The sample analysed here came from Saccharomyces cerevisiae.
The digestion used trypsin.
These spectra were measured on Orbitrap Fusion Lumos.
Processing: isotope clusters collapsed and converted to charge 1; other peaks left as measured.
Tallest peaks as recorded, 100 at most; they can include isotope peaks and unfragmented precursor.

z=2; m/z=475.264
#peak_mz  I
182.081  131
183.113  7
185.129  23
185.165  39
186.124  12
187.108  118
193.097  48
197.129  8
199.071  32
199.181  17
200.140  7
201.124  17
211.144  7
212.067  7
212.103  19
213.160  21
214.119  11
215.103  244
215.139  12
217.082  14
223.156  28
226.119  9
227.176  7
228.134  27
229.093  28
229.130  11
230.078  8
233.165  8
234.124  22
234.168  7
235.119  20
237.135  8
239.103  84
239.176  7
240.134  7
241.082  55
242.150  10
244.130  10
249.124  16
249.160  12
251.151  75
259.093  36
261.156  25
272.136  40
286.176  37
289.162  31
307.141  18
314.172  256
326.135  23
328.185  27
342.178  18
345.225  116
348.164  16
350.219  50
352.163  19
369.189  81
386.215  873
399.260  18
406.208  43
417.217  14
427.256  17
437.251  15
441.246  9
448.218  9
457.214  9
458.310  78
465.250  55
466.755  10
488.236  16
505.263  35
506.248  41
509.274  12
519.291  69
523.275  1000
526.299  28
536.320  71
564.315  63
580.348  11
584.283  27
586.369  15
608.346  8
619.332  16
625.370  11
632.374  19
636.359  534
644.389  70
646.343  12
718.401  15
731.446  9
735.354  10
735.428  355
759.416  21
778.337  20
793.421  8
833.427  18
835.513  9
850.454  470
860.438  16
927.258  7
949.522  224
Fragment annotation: 289.162 -> y2 +NR | 386.215 -> y3 +P | 523.275 -> y4 +H | 636.359 -> y5 +L | 735.428 -> y6 +V | 850.454 -> y7 +D | 215.103 -> b2 +VD | 314.172 -> b3 +V | 427.256 -> b4 +L | 564.315 -> b5 +H | 272.136 -> y2-NH3 | 369.189 -> y3-NH3 | 505.263 -> y4-H2O | 506.248 -> y4-NH3 | 619.332 -> y5-NH3 | 718.401 -> y6-NH3 | 833.427 -> y7-NH3 | 417.217 -> y7-NH3^2+ | 187.108 -> a2 | 286.176 -> a3 | 399.260 -> a4 | 536.320 -> a5 | 466.755 -> precursor-NH3^2+ | 949.522 -> precursor | 185.165 -> int VL-CO | 212.103 -> int PN | 213.160 -> int VL | 223.156 -> int LH-CO | 235.119 -> int HP | 251.151 -> int LH | 328.185 -> int DVL | 350.219 -> int VLH | 465.250 -> int DVLH
Candidates:
  VDVLHPNR (0.99)
Mods: none
Formula: C41H68N14O12
Monoisotopic mass: 948.5141 Da
Cleavages seen: 6 of 7
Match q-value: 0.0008
Observed mass: 948.513 Da
Cleavage: one end was not made by the enzyme
Residues whose order the peaks leave open: N7-R8